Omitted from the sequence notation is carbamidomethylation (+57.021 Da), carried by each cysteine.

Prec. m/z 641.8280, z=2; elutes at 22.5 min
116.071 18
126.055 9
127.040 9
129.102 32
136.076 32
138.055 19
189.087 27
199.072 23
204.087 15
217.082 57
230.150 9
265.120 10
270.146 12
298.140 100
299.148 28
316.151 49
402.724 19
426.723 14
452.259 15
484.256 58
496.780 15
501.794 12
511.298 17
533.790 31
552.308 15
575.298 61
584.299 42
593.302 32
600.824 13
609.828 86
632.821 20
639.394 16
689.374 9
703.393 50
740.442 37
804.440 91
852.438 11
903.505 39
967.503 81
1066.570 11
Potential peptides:
1. DTVYTKGRVM[+15.9949]P [0.99]
Molecular formula: C55H91N15O18S; Monoisotopic mass: 1281.6387 Da; Precursor mass error: +2.1 ppm; Backbone bonds with an ion: 6 of 10; Protein match: Beta-casein (CSN2, P05814); Protein's organism: Homo sapiens
Ions assigned: 116.071 [y1]; 575.298 [y5]; 703.393 [y6]; 804.440 [y7]; 402.724 [y7²⁺]; 967.503 [y8]; 484.256 [y8²⁺]; 1066.570 [y9]; 533.790 [y9²⁺]; 217.082 [b2]; 316.151 [b3]; 584.299 [b10²⁺]; 511.298 [y5-CH4SO]; 639.394 [y6-CH4SO]; 740.442 [y7-CH4SO]; 903.505 [y8-CH4SO]; 452.259 [y8-CH4SO²⁺]; 501.794 [y9-CH4SO²⁺]; 199.072 [b2-H2O]; 298.140 [b3-H2O]; 189.087 [a2]; 609.828 [precursor-CH4SO²⁺]; 632.821 [precursor-H2O²⁺]; 230.150 [int(TK)]; 265.120 [int(YT)]; 136.076 [imm(Y)]

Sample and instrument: The specimen is from Homo sapiens. Recorded for this sample: material: breast milk. Fragment ions were generated by HCD.